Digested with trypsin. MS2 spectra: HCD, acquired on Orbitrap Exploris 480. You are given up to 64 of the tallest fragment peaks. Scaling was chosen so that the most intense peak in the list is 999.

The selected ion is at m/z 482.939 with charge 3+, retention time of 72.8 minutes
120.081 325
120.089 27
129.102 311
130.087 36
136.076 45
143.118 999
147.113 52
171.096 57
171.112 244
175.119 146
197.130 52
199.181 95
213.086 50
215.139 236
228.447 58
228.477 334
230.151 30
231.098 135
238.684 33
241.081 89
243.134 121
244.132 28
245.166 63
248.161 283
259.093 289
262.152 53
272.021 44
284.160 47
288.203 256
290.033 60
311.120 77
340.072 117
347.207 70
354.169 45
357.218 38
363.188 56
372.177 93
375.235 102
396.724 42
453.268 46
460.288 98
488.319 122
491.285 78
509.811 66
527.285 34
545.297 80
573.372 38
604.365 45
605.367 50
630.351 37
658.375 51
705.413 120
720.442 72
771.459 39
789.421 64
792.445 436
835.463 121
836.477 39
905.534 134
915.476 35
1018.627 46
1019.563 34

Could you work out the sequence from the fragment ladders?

Since the precursor at m/z 482.939 has charge 3+, its neutral mass is 1445.795 Da.

With water plus a proton (19.018) as the starting point, the y ladder from the C-terminus reads:
y1 147.113: +128.095 = K
y2 248.161: +101.048 = T
y3 363.188: +115.027 = D
y4 491.285: +128.097 = K
y5 604.365: +113.080 = L/I
y6 705.413: +101.048 = T
y7 792.445: +87.032 = S
y8 905.534: +113.089 = L/I
Final y -> MH+: 541.27 = unidentified residues

Result: <541.27>LSTLKDTK, incomplete where a mass is shown. Leu and Ile weigh the same, so both are written L.

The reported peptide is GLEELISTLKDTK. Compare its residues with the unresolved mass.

GLEEL weighs 541.275, for the gap of 541.27.
Peptide mass: 1445.798 Da (calculated).

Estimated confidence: 0.99
Interpreted peaks: 147.113: y1+, 248.161: y2+, 363.188: y3+, 491.285: y4+, 604.365: y5+, 705.413: y6+, 792.445: y7+, 396.724: y7++, 905.534: y8+, 453.268: y8++, 509.811: y9++, 171.112: b2+, 129.102: y1-H2O+, 130.087: y1-NH3+, 230.151: y2-H2O+, 143.118: a2+, 372.177: LEE internal